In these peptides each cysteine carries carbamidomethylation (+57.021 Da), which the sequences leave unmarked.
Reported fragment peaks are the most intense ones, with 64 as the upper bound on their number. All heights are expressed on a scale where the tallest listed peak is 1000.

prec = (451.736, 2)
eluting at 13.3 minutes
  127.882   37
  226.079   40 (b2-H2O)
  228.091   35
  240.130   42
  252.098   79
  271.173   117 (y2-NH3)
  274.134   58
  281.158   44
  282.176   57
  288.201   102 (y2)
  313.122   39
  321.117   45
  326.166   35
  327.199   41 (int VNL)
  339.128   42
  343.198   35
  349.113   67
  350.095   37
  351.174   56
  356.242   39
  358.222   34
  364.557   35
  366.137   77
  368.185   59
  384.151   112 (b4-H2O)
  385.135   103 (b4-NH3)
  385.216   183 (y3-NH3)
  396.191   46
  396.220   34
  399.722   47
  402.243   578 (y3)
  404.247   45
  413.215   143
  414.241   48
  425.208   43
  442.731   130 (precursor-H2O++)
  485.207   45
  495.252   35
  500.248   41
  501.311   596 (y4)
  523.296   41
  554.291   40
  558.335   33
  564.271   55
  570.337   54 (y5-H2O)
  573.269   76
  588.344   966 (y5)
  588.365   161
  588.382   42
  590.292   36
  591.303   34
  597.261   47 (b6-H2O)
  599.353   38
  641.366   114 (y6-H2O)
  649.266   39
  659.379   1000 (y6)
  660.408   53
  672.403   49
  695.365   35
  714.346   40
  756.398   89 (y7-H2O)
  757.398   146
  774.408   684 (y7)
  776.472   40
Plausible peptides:
  QDASVNLR | firm
Molecular formula: C36H63N13O14; Theoretical neutral mass: 901.4617 Da; Intensity explained: 67%; Bonds covered: 6 of 7; Protein: Fibulin-1 (LOC116039765, A0A8D0AT71); Observed mass: 901.457 Da

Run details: The digest was prepared with trypsin. Instrument | timsTOF Pro.